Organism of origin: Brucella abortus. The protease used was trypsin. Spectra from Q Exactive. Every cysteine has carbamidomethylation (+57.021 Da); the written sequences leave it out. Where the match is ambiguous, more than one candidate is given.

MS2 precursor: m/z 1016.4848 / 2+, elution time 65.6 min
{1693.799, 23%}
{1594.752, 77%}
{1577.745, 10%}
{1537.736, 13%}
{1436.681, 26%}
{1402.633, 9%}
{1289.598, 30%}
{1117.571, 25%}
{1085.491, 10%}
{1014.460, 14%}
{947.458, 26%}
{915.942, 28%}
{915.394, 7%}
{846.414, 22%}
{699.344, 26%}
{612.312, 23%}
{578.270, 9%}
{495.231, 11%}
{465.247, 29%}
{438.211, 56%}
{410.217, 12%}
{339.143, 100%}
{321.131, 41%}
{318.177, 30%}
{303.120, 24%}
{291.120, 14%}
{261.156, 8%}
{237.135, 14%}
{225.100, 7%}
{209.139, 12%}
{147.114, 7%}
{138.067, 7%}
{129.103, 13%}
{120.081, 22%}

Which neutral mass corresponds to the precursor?
Neutral mass = 2 × (m/z − 1.00728) = 2030.955 Da.

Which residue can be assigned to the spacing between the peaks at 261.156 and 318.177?
The two peaks differ by 57.021; this matches glycine (G), residue mass 57.021.

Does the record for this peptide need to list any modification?
No, none to report.

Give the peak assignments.
147.114 → y1 +K
261.156 → y2 +N
318.177 → y3 +G
465.247 → y4 +F
612.312 → y5 +F
699.344 → y6 +S
846.414 → y7 +F
947.458 → y8 +T
1117.571 → y10 +VA
1289.598 → y12 +GD
1436.681 → y13 +F
1537.736 → y14 +T
1594.752 → y15 +G
1693.799 → y16 +V
915.942 → y17 2+ +H
339.143 → b3 +NSH
438.211 → b4 +V
495.231 → b5 +G
915.394 → b9
1014.460 → b10 +V
1085.491 → b11 +A
129.103 → y1-H2O
1577.745 → y15-NH3
321.131 → b3-H2O
578.270 → b6-H2O
1402.633 → b14-H2O
410.217 → a4
209.139 → internal-HV-CO
225.100 → internal-SH
237.135 → internal-HV
120.081 → imm F

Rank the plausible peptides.
NSHVGTFGDVATFSFFGNK
Confidence: firm

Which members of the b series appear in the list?
b3, b4, b5, b9, b10 and b11.